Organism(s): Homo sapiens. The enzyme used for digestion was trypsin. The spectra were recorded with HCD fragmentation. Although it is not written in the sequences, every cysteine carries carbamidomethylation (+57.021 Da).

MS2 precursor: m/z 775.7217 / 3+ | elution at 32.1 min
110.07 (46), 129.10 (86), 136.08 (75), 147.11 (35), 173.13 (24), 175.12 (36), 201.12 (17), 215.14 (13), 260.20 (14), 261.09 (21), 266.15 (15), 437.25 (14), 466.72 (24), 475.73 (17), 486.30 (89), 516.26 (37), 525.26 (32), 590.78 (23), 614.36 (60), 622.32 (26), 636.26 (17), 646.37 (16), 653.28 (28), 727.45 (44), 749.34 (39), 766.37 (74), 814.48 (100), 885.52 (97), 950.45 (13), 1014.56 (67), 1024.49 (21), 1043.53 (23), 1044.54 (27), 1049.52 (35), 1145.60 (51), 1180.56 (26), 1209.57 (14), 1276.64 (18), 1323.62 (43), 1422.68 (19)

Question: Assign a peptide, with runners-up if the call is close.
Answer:
1) QCVHQIPSVMMEASIQPITR 0.99

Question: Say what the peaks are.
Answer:
  110.07 immonium H
  173.13 int SI-CO
  175.12 y1
  201.12 int SI
  215.14 int IT
  261.09 int ME
  466.72 b8-H2O²⁺
  475.73 b8²⁺
  486.30 y4
  516.26 b9-H2O²⁺
  525.26 b9²⁺
  590.78 b10²⁺
  614.36 y5
  636.26 b5-NH3
  653.28 b5
  727.45 y6
  749.34 b6-NH3
  766.37 b6
  814.48 y7
  885.52 y8
  950.45 b8
  1014.56 y9
  1049.52 b9
  1145.60 y10
  1180.56 b10
  1276.64 y11

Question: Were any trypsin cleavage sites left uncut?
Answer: No site was missed.